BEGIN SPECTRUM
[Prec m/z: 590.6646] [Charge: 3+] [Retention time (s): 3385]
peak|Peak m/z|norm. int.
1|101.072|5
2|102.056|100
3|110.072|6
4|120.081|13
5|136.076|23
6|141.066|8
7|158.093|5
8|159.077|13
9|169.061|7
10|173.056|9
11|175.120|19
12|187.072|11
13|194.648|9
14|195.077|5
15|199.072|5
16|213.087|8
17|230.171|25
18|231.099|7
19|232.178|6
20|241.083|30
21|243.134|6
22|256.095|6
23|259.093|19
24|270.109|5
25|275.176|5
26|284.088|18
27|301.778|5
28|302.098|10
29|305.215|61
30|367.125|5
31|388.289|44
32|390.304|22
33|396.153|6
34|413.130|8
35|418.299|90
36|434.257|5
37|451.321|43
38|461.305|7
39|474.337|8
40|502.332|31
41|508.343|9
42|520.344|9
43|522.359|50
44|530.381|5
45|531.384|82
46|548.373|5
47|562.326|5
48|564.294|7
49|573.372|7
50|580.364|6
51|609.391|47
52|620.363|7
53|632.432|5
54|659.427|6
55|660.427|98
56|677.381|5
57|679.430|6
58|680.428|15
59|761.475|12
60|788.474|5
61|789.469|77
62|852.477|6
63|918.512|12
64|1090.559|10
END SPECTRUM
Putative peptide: [+304.2071]-ILEEEGDASK[+304.2071]A (near certain)
Modifications: a TMTpro tag on the N-terminus and a TMTpro tag on K10; Mass error: +0.9 ppm; Matched intensity: 72%; Backbone bonds with an ion: 8 of 10; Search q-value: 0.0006; Protein's organism: Arabidopsis thaliana; Stretches of unproven order: G6-D7, K10-A11
Peaks accounted for: 102.056 immonium E; 141.066 AS-H2O internal; 159.077 AS internal; 169.061 EG-H2O internal; 173.056 GD internal; 187.072 EG internal; 231.099 EE-CO internal; 241.083 EE-H2O internal; 243.134 LE internal; 259.093 EE internal; 284.088 EGD-H2O internal; 302.098 EGD internal; 305.215 tag ion; 390.304 a1; 418.299 b1; 502.332 SK[+304.2071]-H2O internal; 520.344 SK[+304.2071] internal; 522.359 y2; 531.384 b2; 609.391 y3; 632.432 a3; 660.427 b3; 680.428 y4; 761.475 a4; 789.469 b4; 852.477 y6; 918.512 b5; 1090.559 b7

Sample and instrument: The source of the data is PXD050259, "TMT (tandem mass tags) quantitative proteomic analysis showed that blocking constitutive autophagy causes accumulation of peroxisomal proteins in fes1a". organism=Arabidopsis thaliana. Sample conditions: material: seedlings; medium: MS solid medium. Peptides were generated by digestion with trypsin. Spectra from Q Exactive HF, fragmentation method HCD.